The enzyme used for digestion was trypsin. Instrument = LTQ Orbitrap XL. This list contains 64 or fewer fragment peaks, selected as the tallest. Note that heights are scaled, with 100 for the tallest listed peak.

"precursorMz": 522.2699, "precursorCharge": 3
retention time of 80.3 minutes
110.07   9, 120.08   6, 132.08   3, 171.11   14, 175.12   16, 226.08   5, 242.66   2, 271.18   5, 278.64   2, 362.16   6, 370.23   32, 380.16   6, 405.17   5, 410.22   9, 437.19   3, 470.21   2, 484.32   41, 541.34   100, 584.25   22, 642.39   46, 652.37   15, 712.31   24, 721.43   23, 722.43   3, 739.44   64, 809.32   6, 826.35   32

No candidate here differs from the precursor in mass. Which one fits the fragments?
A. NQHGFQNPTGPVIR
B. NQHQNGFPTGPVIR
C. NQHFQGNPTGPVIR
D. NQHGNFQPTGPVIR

Option A, NQHGFQNPTGPVIR.

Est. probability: 0.99
Identified fragments:
175.12 → y1
484.32 → y4
242.66 → y4++
541.34 → y5
271.18 → y5++
642.39 → y6
739.44 → y7
370.23 → y7++
380.16 → b3
437.19 → b4
584.25 → b5
712.31 → b6
826.35 → b7
721.43 → y7-H2O
226.08 → b2-NH3
362.16 → b3-H2O
809.32 → b7-NH3
405.17 → b7-NH3++
470.21 → int QHGF
110.07 → imm(H)
120.08 → imm(F)